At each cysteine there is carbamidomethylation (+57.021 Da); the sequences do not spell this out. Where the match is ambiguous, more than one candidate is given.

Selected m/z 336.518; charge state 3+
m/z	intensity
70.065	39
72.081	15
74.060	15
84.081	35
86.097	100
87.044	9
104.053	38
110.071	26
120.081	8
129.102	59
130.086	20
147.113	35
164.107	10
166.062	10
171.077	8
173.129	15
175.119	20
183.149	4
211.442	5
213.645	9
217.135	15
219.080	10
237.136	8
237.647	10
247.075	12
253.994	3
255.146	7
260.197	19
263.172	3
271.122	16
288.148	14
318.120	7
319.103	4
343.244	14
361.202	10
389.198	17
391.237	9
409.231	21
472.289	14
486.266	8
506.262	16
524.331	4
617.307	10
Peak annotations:
- y1, 147.113
- y1++, 74.060
- y2, 260.197
- y3, 391.237
- y4, 506.262
- b2, 288.148
- b3, 389.198
- b5, 617.307
- y1-H2O, 129.102
- y1-NH3, 130.086
- b2-NH3, 271.122
- a3, 361.202
- int. DM-CO, 219.080
- int. DM, 247.075
- int. RTID, 486.266
- imm(K-NH3), 84.081
- imm(L/I), 86.097
- imm(M), 104.053
Putative peptide: MRTIDMLK, 0.99
Modifications: none
Molecular formula: C42H78N12O12S2
Monoisotopic mass: 1006.5304 Da
Intensity explained: 61%
Organism: Toxoplasma gondii
Observed mass: 1006.532 Da

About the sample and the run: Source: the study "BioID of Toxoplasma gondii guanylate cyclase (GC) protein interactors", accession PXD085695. Source organism: Toxoplasma gondii RH. Proteolysis was carried out with trypsin. The mass spectrometer used for acquisition was Q Exactive.